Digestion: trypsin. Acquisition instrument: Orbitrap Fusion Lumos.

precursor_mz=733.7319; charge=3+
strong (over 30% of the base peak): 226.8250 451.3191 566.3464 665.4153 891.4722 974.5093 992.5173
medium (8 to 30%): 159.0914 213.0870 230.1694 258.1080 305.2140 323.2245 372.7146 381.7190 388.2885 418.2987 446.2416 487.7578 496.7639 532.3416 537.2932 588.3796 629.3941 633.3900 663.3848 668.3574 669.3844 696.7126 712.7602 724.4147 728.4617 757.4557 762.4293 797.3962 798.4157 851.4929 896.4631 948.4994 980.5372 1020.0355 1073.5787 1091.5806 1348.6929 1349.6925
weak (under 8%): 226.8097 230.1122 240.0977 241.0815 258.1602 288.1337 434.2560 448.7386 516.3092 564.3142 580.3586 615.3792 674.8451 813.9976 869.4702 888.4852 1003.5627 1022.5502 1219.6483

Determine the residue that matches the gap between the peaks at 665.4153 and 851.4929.
The spacing comes out at 186.0776. That corresponds to tryptophan (W), residue mass 186.0793.

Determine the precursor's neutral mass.
2198.174 Da; that is (m/z − 1.00728) times 3.

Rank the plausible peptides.
[TMTpro]-LNTEETVQEWVDK[TMTpro] - 99%

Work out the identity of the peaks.
451.3191 = y1 | 566.3464 = y2 | 665.4153 = y3 | 891.4722 = b5 | 974.5093 = b6-H2O | 992.5173 = b6 | 159.0914 = imm W | 762.4293 = b4 | 633.3900 = b3 | 305.2140 = intact tag | 851.4929 = y4 | 1091.5806 = b7 | 418.2987 = b1 | 258.1080 = internal-QE | 532.3416 = b2 | 1073.5787 = b7-H2O | 980.5372 = y5 | 1349.6925 = b9 13C | 1348.6929 = b9 | 615.3792 = b3-H2O | 1219.6483 = b8 | 240.0977 = internal-QE-H2O | 230.1122 = internal-QE-CO

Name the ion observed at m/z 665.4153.
Peak m/z 665.4153 -> y3: the last 3 residues (VDK), charge 1+.